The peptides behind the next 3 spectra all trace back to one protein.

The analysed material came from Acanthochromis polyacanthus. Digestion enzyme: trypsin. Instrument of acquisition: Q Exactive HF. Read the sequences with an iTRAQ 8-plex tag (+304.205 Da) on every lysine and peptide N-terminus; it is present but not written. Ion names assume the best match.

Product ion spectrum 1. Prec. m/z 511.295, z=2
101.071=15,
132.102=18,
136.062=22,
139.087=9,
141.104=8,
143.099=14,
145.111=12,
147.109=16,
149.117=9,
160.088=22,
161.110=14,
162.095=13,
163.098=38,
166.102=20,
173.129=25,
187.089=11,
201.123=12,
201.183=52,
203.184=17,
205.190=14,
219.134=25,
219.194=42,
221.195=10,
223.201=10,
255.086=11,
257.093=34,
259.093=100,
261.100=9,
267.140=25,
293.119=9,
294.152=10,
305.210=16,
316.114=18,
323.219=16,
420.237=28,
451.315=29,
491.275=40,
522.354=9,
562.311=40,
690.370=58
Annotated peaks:
101.071 → imm Q
132.102 → y1
201.123 → y2-H2O
219.134 → y2
305.210 → whole tag
420.237 → b1
491.275 → b2
562.311 → b3
690.370 → b4
Putative peptide: DAAQLSI
Confidence: 99%

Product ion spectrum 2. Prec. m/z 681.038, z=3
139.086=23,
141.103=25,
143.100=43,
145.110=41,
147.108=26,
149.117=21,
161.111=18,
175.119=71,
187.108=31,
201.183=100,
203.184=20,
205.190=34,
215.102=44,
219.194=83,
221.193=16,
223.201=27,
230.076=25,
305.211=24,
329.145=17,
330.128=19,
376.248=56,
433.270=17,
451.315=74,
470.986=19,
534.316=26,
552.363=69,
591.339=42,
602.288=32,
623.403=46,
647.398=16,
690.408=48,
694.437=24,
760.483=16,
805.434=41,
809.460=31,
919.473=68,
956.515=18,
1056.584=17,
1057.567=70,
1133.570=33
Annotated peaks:
305.211 → whole tag
329.145 → internal VDN
330.128 → internal DVD
376.248 → b1
433.270 → b2
451.315 → y1
534.316 → b3
552.363 → y2
591.339 → b4
623.403 → y3
690.408 → b5
694.437 → y4
805.434 → b6
809.460 → y5
919.473 → b7
1133.570 → b9
Putative peptide: AGTGVDNVDVDAATK
Confidence: 99%
Probable second peptide in the scan: TQLLPSQDR/2 at m/z 681.39, with y1 175.119, y5 602.288, b3 647.398, b4 760.483, y8 956.515

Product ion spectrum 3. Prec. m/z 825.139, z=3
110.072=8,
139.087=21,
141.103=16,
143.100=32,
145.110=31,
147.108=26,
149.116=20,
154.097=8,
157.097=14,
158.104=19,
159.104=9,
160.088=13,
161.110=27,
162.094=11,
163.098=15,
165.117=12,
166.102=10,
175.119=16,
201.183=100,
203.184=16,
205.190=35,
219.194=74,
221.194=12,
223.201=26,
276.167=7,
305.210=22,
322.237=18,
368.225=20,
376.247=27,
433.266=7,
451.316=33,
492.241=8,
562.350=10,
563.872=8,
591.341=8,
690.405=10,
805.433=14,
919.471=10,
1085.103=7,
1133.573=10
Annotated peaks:
305.210 → whole tag
376.247 → b1
433.266 → b2
451.316 → y1
563.872 → y5++
591.341 → b4
690.405 → b5
805.433 → b6
919.471 → b7
1133.573 → b9
Putative peptide: AGTGVDNVDVDAATKK
Confidence: 99%

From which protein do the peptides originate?
D-3-phosphoglycerate dehydrogenase (A0A3Q1EEK0).

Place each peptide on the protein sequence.
AGTGVDNVDVDAATK (76-90), AGTGVDNVDVDAATKK (76-91), DAAQLSI (523-529).

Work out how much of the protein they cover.
The protein has 529 residues and they cover 23 of them (4%).